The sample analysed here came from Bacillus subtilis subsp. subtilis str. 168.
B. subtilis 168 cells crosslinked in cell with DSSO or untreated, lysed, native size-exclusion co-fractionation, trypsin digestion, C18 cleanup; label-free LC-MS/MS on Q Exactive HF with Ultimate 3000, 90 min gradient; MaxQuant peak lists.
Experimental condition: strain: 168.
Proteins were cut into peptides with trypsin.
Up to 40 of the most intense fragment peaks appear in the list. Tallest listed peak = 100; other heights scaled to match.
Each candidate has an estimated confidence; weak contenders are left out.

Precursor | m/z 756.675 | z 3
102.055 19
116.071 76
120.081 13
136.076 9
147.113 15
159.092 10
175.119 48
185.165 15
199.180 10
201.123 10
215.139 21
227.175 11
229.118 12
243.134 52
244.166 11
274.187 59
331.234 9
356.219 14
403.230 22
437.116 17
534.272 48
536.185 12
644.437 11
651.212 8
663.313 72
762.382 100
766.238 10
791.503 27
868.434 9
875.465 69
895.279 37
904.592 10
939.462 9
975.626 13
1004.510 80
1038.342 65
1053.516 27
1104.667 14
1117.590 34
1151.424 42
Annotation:
mz,ion
175.119,y1
274.187,y2
403.230,y3
534.272,y4
663.313,y5
762.382,y6
875.465,y7
1004.510,y8
1117.590,y9
437.116,b3
536.185,b4
651.212,b5
766.238,b6
895.279,b7
1038.342,b8
1151.424,b9
199.180,LL-CO internal
201.123,VE-CO internal
215.139,LE-CO internal
227.175,LL internal
229.118,VE internal
243.134,LE internal
356.219,LLE internal
102.055,immonium E
Top hit: C[+71.0371]DM[+15.9949]VDDEE[+14.0157]LLELVEMEVR (prob. 35%); else something else (prob. 65%)
Measured neutral mass: 2267.003 Da